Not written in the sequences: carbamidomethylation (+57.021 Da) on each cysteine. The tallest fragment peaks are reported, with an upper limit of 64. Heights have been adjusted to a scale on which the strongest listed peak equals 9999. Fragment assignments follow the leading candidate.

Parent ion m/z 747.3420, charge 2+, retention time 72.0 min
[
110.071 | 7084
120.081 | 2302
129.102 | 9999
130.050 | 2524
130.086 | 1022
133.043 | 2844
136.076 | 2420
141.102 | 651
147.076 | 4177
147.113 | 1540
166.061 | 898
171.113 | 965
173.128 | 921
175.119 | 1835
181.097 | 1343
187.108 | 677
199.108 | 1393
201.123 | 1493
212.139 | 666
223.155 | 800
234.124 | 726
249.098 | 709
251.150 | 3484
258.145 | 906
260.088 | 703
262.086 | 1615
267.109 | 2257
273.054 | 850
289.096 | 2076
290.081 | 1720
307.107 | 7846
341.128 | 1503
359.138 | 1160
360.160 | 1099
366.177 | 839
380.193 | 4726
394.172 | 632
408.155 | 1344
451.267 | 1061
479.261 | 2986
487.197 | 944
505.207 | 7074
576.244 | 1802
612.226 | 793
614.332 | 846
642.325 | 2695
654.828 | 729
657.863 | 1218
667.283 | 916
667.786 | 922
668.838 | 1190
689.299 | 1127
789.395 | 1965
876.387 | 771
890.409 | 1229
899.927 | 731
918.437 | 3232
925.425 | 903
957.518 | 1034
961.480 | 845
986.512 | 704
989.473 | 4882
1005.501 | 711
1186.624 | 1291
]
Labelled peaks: 147.076: y1; 307.107: y2; 408.155: y3; 505.207: y4; 576.244: y5; 251.150: b2; 380.193: b3; 479.261: b4; 642.325: b5; 789.395: b6; 918.437: b7; 989.473: b8; 130.050: y1-NH3; 289.096: y2-H2O; 290.081: y2-NH3; 487.197: y4-H2O; 223.155: a2; 451.267: a4; 614.332: a5; 961.480: a8; 171.113: internal PT-CO; 181.097: internal PT-H2O; 199.108: internal PT; 249.098: internal HE-H2O; 262.086: internal TC; 267.109: internal HE; 341.128: internal PTC-H2O; 359.138: internal PTC; 366.177: internal HEV; 110.071: imm. H; 120.081: imm. F; 133.043: imm. C(cam); 136.076: imm. Y
Proposed peptides:
1. LHEVYFEAPTCQ | very high, 99%
PTMs: only the fixed ones
Elemental formula: C67H96N16O21S
Monoisotopic mass: 1492.6657 Da
Precursor mass error: +2.5 ppm
Bond coverage: 10 of 11
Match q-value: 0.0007
From protein: Synaptophysin (SYP, P20488)
Taxon: Bos taurus
Peptide ends: one end was not made by the enzyme

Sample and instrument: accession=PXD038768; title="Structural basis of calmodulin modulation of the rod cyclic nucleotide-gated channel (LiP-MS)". Taxon: Bos taurus. Experimental condition: material: rod outer segment membranes. Protein digestion was performed with trypsin. Mass spectrometer Orbitrap Exploris 480, fragmentation HCD.